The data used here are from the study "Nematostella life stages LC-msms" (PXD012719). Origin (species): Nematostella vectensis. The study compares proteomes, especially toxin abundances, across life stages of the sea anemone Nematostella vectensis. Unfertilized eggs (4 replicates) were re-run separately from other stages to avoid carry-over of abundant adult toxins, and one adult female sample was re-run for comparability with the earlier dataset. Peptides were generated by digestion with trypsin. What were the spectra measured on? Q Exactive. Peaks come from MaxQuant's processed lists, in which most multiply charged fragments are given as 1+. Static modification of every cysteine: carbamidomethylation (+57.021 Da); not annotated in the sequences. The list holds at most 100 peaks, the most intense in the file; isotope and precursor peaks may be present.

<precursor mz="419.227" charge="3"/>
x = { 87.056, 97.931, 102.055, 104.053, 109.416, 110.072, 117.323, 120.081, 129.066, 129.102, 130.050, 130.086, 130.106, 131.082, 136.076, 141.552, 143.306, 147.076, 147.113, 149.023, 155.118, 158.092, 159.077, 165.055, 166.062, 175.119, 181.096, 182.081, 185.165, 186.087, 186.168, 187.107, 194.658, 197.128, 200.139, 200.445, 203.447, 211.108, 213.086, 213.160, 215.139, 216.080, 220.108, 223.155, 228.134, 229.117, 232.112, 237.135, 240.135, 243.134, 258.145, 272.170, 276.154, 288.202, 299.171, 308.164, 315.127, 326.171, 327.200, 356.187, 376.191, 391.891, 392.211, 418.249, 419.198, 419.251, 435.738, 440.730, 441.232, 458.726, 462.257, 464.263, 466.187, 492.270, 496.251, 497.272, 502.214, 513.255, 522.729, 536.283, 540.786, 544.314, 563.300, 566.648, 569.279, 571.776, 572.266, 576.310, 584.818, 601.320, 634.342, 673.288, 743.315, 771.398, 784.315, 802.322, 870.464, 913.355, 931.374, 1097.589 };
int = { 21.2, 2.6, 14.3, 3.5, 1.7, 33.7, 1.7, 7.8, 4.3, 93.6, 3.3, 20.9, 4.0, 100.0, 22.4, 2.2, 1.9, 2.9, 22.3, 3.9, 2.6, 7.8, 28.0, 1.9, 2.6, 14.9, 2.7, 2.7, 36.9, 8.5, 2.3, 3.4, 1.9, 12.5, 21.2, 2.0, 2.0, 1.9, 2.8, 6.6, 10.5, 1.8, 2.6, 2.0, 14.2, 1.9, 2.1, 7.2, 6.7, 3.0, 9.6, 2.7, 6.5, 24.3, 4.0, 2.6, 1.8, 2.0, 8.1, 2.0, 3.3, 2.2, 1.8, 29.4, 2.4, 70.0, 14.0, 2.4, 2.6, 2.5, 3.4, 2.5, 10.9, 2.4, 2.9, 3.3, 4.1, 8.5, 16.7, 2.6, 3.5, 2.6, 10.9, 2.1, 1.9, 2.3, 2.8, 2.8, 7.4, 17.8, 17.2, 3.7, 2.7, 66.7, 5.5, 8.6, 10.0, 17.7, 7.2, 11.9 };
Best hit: SANLVHATSVEK
Confidence: 99%
Monoisotopic mass: 1254.6568 Da; Bonds covered: 11 of 11; Measured neutral mass: 1254.659 Da; Residues the ladder does not order: none
Identified fragments:
a_2: 131.082
y_1-H2O: 129.102
y_7: 771.398
immonium H: 110.072
b_2: 159.077
y_1: 147.113
immonium N: 87.056
y_1-NH3: 130.086
y_6: 634.342
immonium E: 102.055
y_8²⁺: 435.738
y_10: 1097.589
y_5: 563.300
y_8: 870.464
y_2-H2O: 258.145
int(NLV): 327.200
y_11²⁺: 584.818
y_2: 276.154
int(ANL): 299.171
y_1-H2O 13C: 130.106
y_10-NH3²⁺: 540.786
y_4: 462.257
y_11-NH3²⁺: 576.310
b_9²⁺: 441.232
int(NLVH): 464.263
y_9²⁺: 492.270